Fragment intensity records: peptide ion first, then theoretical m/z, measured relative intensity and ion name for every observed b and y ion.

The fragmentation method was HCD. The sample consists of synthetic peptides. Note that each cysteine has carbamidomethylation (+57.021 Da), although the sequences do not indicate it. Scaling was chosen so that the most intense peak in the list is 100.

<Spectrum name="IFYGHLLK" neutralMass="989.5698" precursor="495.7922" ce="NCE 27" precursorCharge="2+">
<mz_array>147.1128 260.1969 261.1598 365.7159 373.2809 439.2502 510.3398 567.3613 618.3035 730.4246 844.4716 877.4930</mz_array>
<intensity_array>5 4 25 5 3 16 4 20 5 100 3 47</intensity_array>
<ion>"y1" "y2" "b2" "y6++" "y3" "y7++" "y4" "y5" "b5" "y6" "b7" "y7"</ion>
</Spectrum>

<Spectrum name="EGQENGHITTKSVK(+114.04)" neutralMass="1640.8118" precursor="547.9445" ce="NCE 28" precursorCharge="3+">
<mz_array>187.0713 261.1557 315.1299 338.7030 360.2242 376.6516 389.2269 445.7689 447.2562 514.2984 542.8091 575.3511 599.8306 664.3519 676.3988 691.3389 728.3812 752.2958 756.8919 777.4465 890.5306</mz_array>
<intensity_array>4 35 6 2 7 3 2 2 7 61 67 6 100 98 14 11 24 3 35 32 14</intensity_array>
<ion>"b2" "y1" "b3" "y5++" "y2" "b7++" "y6++" "y7++" "y3" "y8++" "y9++" "y4" "y10++" "y11++" "y5" "b13++" "y12++" "b7" "y13++" "y6" "y7"</ion>
</Spectrum>

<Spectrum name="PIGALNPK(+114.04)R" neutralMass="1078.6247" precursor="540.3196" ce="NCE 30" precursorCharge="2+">
<mz_array>175.1190 211.1441 268.1656 339.2027 435.2512 452.2867 491.7932 514.3096 566.3297 628.3525 741.4366 812.4737 869.4952 982.5792</mz_array>
<intensity_array>5 17 9 12 1 4 4 21 3 19 19 8 100 16</intensity_array>
<ion>"y1" "b2" "b3" "b4" "y7++" "b5" "y8++" "y3" "b6" "y4" "y5" "y6" "y7" "y8"</ion>
</Spectrum>

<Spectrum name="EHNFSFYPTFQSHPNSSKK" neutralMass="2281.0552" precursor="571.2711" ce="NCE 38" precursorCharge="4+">
<mz_array>147.1128 267.1088 275.2078 330.6874 362.2398 381.1517 449.2718 453.2335 506.7621 528.2201 563.3148 615.2521 630.8202 660.3675 679.3466 762.3206 797.4265 884.4584 925.3839 1012.5170 1159.5854 1260.6332</mz_array>
<intensity_array>52 42 9 12 6 42 6 9 6 18 15 27 21 100 48 39 15 33 6 9 15 6</intensity_array>
<ion>"y1" "b2" "y2" "y6++" "y3" "b3" "y4" "y12+++" "y9++" "b4" "y5" "b5" "y11++" "y6" "y12++" "b6" "y7" "y8" "b7" "y9" "y10" "y11"</ion>
</Spectrum>

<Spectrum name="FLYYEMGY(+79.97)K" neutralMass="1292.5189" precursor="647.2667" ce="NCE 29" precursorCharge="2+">
<mz_array>147.1128 261.1598 390.1425 424.2231 435.6588 447.1639 517.1905 578.2044 707.2470 870.3104 1033.3737 1146.4578</mz_array>
<intensity_array>3 42 6 10 1 20 5 30 26 57 100 10</intensity_array>
<ion>"y1" "b2" "y2" "b3" "y6++" "y3" "y7++" "y4" "y5" "y6" "y7" "y8"</ion>
</Spectrum>

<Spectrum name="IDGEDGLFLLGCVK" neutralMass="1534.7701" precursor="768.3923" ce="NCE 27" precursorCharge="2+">
<mz_array>147.1128 229.1183 246.1812 286.1397 406.2119 415.1823 463.2333 530.2093 576.3174 587.2308 689.4014 700.3148 711.8503 836.4698 847.3832 949.5540 960.4673 1006.5754 1073.5514 1121.6023 1130.5729 1250.6449 1307.6664 1422.6934</mz_array>
<intensity_array>8 31 6 20 11 12 67 12 46 17 49 8 3 100 11 15 9 45 3 53 1 7 40 33</intensity_array>
<ion>"y1" "b2" "y2" "b3" "y3" "b4" "y4" "b5" "y5" "b6" "y6" "b7" "y13++" "y7" "b8" "y8" "b9" "y9" "b10" "y10" "b11" "y11" "y12" "y13"</ion>
</Spectrum>

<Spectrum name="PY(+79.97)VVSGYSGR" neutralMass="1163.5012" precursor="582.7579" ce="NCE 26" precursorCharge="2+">
<mz_array>175.1190 232.1404 319.1725 341.0897 440.1581 482.2358 539.2265 626.2892 683.2800 725.3577 824.4261 846.3433 1067.4558</mz_array>
<intensity_array>8 5 13 84 60 10 71 100 2 56 78 4 35</intensity_array>
<ion>"y1" "y2" "y3" "b2" "b3" "y4" "b4" "y6" "b6" "y7" "y8" "b7" "y9"</ion>
</Spectrum>

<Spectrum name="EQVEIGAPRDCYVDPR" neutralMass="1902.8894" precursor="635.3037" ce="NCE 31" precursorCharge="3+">
<mz_array>175.1190 258.1085 272.1717 357.1768 589.2746 653.3038 709.8459 774.3672 823.9014 824.4149</mz_array>
<intensity_array>4 9 100 2 1 9 4 5 6 3</intensity_array>
<ion>"y1" "b2" "y2" "b3" "y9++" "y11++" "y12++" "y13++" "y14++" "b8"</ion>
</Spectrum>

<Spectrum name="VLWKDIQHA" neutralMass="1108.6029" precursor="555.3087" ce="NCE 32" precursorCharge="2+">
<mz_array>213.1598 227.1139 355.1725 356.1928 399.2391 449.2325 468.2565 505.7745 510.7849 583.2834 642.3610 711.3784 755.4450 883.5036 897.4577 1010.5418</mz_array>
<intensity_array>49 58 13 11 4 75 23 41 15 53 12 80 10 23 100 8</intensity_array>
<ion>"b2" "y2" "y3" "y6++" "b3" "y7++" "y4" "y8++" "b8++" "y5" "b5" "y6" "b6" "b7" "y7" "y8"</ion>
</Spectrum>

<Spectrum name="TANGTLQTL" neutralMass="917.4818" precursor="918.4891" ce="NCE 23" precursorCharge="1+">
<mz_array>361.2082 445.2041 474.2922 558.2882 632.3614 686.3468 746.4043 787.3945</mz_array>
<intensity_array>33 25 26 60 13 100 57 96</intensity_array>
<ion>"y3" "b5" "y4" "b6" "y6" "b7" "y7" "b8"</ion>
</Spectrum>

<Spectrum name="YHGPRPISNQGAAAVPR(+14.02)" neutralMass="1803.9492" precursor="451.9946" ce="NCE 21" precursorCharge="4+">
<mz_array>143.5973 189.1346 193.1315 228.6501 264.1686 286.1874 299.6872 301.1295 341.5104 384.1966 385.2558 403.2037 411.2245 426.8828 450.5618 454.7405 456.2929 474.2408 483.2758 511.7620 527.3300 575.7913 598.3671 604.3020 611.3049 639.8206 655.3886 675.3391 710.8577</mz_array>
<intensity_array>1 2 1 1 13 38 2 8 1 23 25 45 4 12 5 3 52 1 3 16 74 13 10 100 14 73 8 35 17</intensity_array>
<ion>"y2++" "y1" "y3++" "y4++" "y5++" "y2" "y6++" "b2" "b9+++" "b10+++" "y3" "b11+++" "b7++" "b12+++" "b13+++" "b8++" "y4" "b14+++" "y14+++" "b9++" "y5" "b10++" "y6" "b11++" "b5" "b12++" "y7" "b13++" "b14++"</ion>
</Spectrum>

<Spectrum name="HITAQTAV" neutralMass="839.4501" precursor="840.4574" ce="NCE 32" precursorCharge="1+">
<mz_array>189.1234 251.1503 352.1979 418.2296 423.2350 489.2667 551.2936 590.3144 652.3413 723.3784</mz_array>
<intensity_array>1 100 31 4 30 1 38 5 19 18</intensity_array>
<ion>"y2" "b2" "b3" "y4" "b4" "y5" "b5" "y6" "b6" "b7"</ion>
</Spectrum>

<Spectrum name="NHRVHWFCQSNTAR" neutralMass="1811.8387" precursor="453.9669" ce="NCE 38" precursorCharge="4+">
<mz_array>175.1190 246.1561 252.1091 322.6724 347.2037 408.2102 415.7121 461.2467 489.2463 507.2786 548.2787 569.2616 633.2909 644.3375 676.3373 830.4169 977.4853</mz_array>
<intensity_array>78 43 14 47 56 18 66 67 54 18 36 17 4 100 5 13 6</intensity_array>
<ion>"y1" "y2" "b2" "b5++" "y3" "b3" "b6++" "y4" "b7++" "b4" "y5" "b8++" "b9++" "b5" "y6" "b6" "b7"</ion>
</Spectrum>

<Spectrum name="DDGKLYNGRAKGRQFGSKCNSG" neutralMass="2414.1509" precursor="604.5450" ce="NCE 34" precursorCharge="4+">
<mz_array>163.0713 231.0612 277.1143 288.0826 416.1776 437.1449 477.9199 510.2489 529.2617 537.2707 545.7675 575.2850 599.2751 617.6467 629.6395 660.3450 667.3342 698.8411 710.0325 713.6886 729.0396 767.3820</mz_array>
<intensity_array>14 18 5 2 5 2 2 2 4 2 2 9 6 8 40 9 100 2 11 9 31 4</intensity_array>
<ion>"y2" "b2" "y3" "b3" "b4" "y4" "b13+++" "b9++" "b5" "y15+++" "b10++" "y16+++" "y11++" "b17+++" "y17+++" "b18+++" "y18+++" "y13++" "y19+++" "b19+++" "y20+++" "y21+++"</ion>
</Spectrum>